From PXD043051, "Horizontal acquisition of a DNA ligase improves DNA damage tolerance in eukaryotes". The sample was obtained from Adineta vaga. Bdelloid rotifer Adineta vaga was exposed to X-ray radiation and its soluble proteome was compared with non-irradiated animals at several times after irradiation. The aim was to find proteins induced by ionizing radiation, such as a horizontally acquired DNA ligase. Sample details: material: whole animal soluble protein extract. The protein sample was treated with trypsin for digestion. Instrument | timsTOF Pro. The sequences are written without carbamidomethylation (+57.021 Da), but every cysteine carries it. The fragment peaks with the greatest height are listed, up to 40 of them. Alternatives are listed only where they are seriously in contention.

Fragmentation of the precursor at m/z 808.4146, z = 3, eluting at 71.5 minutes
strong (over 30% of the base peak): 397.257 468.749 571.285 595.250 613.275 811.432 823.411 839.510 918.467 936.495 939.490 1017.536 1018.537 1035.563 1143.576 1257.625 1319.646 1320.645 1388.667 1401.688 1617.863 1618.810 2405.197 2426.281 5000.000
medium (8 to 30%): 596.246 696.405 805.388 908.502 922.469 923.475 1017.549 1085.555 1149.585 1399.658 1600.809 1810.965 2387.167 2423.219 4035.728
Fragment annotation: 397.257 (y3), 696.405 (y6), 811.432 (y7), 939.490 (y8), 1143.576 (y10), 1257.625 (y11), 1388.667 (y12), 1600.809 (y14), 1810.965 (y16), 613.275 (b5), 823.411 (b7), 936.495 (b8), 468.749 (b8++), 1035.563 (b9), 922.469 (y8-NH3), 596.246 (b5-NH3), 1017.549 (b9-H2O), 1018.537 (b9-NH3), 1149.585 (b10-NH3), 1320.645 (b12-NH3), 908.502 (a8), 2423.219 (prec), 923.475 (y8-NH3 13C)
ID: QFEHAPLLVMNGFQDDAIHIK - 0.99
Mods: none
Formula: C110H167N29O31S
Monoisotopic mass: 2422.2104 Da
Cleavages seen: 10 of 20
Precursor neutral mass: 2422.222 Da